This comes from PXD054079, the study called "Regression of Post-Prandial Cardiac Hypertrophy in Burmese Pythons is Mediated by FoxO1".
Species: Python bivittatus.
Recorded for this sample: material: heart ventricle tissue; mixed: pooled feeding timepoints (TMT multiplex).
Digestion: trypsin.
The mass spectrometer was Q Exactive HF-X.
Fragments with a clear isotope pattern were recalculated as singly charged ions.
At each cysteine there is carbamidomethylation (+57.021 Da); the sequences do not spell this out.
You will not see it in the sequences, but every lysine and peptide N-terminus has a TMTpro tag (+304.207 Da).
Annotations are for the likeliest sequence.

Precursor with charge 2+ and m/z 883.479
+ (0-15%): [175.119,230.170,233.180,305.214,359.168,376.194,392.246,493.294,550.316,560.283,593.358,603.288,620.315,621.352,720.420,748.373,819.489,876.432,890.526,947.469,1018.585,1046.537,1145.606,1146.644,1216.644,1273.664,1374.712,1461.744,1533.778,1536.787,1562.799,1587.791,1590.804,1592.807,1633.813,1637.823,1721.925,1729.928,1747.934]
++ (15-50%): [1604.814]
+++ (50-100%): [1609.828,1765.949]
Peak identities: 175.119 [y1 +R]; 376.194 [y4 +GGS]; 620.315 [y6 +PF]; 748.373 [y7 +Q]; 876.432 [y8 +Q]; 947.469 [y9 +A]; 1046.537 [y10 +V]; 1145.606 [y11 +V]; 1216.644 [y12 +A]; 1273.664 [y13 +G]; 1374.712 [y14 +T]; 392.246 [b1 +S]; 493.294 [b2 +T]; 550.316 [b3 +G]; 621.352 [b4 +A]; 720.420 [b5 +V]; 819.489 [b6 +V]; 890.526 [b7 +A]; 1018.585 [b8 +Q]; 1146.644 [b9 +Q]; 359.168 [y4-NH3]; 603.288 [y6-NH3]; 593.358 [a4]; 1765.949 [p]; 305.214 [cleaved tag]
Call: STGAVVAQQPFGGSR
Conf.: 99%
Could also be: none in contention
Theoretical neutral mass: 1764.9443 Da; Protein match: Multifunctional fusion protein (ALDH4A1, A0A9F3QT64); Protein's organism: Python bivittatus